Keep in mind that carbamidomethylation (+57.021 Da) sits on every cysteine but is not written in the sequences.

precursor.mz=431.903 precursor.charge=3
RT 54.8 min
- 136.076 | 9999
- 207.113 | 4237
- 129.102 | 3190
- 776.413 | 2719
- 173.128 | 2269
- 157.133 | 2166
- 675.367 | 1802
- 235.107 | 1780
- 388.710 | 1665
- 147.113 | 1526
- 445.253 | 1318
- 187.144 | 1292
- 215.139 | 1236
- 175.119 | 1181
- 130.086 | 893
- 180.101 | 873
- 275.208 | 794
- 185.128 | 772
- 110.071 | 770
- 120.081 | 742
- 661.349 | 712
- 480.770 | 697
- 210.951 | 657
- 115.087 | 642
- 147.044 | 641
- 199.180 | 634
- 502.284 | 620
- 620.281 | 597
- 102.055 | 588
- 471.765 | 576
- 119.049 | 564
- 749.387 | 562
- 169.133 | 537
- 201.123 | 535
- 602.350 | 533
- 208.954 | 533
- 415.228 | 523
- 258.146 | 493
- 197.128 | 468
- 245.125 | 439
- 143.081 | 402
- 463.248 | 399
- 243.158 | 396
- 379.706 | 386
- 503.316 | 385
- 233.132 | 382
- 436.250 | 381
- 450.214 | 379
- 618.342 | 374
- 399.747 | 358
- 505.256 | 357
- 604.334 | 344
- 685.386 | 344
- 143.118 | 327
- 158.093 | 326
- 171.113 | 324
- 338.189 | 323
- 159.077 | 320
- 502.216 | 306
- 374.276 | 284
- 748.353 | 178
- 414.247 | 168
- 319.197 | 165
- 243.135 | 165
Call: [Acetyl]-KYALTGDEVKK, fairly confident, 85%
Formula: C58H96N14O19
Matched intensity: 68%
Cleavages seen: 10 of 10
Measured neutral mass: 1292.687 Da
Interpreted peaks: 136.076 (imm. Y) | 207.113 (int. YA-CO) | 129.102 (y1-H2O+) | 776.413 (y7+) | 157.133 (int. AL-CO) | 675.367 (y6+) | 235.107 (int. YA) | 388.710 (y7++) | 147.113 (y1+) | 445.253 (y8++) | 187.144 (int. LT-CO) | 215.139 (int. LT) | 130.086 (y1-NH3+) | 275.208 (y2+) | 185.128 (int. AL) | 480.770 (y9++) | 102.055 (imm. E) | 471.765 (y9-H2O++) | 197.128 (int. LT-H2O) | 243.158 (y4-H2O++) | 379.706 (y7-H2O++) | 503.316 (y4+) | 436.250 (y8-H2O++) | 618.342 (y5+) | 143.118 (a1+) | 171.113 (b1+) | 338.189 (y6++) | 159.077 (b2-NH3++) | 374.276 (y3+)

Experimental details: The sample under study is from Homo sapiens. Conditions of this sample: strain: primary erythroid progenitor (CFU-E) cells; material: whole cell lysate; clinical group: healthy donor; treatment: unstimulated, growth factor deprived; method: label-free LC-MS/MS, Q Exactive. Fragmented by HCD.